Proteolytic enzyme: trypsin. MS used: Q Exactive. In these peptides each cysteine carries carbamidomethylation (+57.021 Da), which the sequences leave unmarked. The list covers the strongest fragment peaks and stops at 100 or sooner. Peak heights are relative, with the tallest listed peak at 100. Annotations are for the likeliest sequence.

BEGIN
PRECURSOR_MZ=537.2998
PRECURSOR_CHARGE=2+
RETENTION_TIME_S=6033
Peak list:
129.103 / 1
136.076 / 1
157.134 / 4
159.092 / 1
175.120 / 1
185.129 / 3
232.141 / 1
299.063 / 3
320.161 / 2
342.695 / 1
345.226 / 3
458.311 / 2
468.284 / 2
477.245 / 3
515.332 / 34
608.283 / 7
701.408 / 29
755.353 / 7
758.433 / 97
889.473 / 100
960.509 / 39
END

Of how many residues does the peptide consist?
Residue count: 10.

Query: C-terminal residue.
R (arginine).

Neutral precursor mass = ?
In daltons, 1072.585, from (m/z − 1.00728) × 2.

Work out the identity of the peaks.
- 175.120: y1 +R
- 232.141: y2 +G
- 345.226: y3 +L
- 458.311: y4 +L
- 515.332: y5 +G
- 701.408: y6 +W
- 758.433: y7 +G
- 889.473: y8 +M
- 960.509: y9 +A
- 185.129: b2 +LA
- 342.695: y6-NH3^2
- 157.134: a2
- 159.092: imm(W)

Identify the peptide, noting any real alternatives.
LAMGWGLLGR [secure]

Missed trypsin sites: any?
No, none.

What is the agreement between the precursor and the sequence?
Error -0.1 ppm vs. calculated m/z 537.2999.

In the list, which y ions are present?
y1, y2, y3, y4, y5, y6, y7, y8 and y9.

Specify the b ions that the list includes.
b2.